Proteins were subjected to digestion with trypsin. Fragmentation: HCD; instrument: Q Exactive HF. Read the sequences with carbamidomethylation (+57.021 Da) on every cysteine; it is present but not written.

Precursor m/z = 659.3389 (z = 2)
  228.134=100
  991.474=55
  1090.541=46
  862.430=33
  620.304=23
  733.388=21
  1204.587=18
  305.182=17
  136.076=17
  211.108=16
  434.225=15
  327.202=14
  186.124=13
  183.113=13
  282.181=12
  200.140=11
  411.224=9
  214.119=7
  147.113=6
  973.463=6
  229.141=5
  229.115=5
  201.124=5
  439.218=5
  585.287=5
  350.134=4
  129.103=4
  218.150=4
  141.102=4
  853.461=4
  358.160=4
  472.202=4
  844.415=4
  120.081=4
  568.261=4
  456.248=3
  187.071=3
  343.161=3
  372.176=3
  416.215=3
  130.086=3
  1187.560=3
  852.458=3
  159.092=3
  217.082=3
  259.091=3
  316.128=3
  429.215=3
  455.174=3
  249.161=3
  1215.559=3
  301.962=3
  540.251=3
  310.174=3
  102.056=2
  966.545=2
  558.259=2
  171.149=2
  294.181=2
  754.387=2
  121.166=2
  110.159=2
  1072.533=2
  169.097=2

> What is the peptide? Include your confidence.
  INVEELWESAK [secure]

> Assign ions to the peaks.
mz,ion
228.134,b2
991.474,y8
1090.541,y9
862.430,y7
620.304,y5
733.388,y6
1204.587,y10
305.182,y3
211.108,b2-NH3
434.225,y4
327.202,b3
186.124,int NV-CO
200.140,a2
214.119,int NV
147.113,y1
973.463,y8-H2O
201.124,y2-NH3
439.218,b4-NH3
585.287,b5
129.103,y1-H2O
218.150,y2
358.160,int VEE
472.202,int NVEE
844.415,y7-H2O
568.261,b5-NH3
456.248,b4
343.161,int NVE
372.176,int EEL
416.215,y4-H2O
130.086,y1-NH3
1187.560,y10-NH3
159.092,imm(W)
217.082,int ES
259.091,int EE
316.128,int WE
429.215,int ELW
310.174,b3-NH3
102.056,imm(E)
558.259,int EELW
1072.533,y9-H2O

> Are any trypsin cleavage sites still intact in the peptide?
No, none.

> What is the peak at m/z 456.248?
It is b4 at m/z 456.248: the first 4 residues (INVE), charge 1+.

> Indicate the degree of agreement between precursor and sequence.
Taking 659.3379 as the calculated m/z, the error equals +1.5 ppm.

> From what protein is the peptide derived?
O-fucosyltransferase 1 (OFUT1, Q8W486), residues 57 to 67 (not unique: other genes encoding it, 2).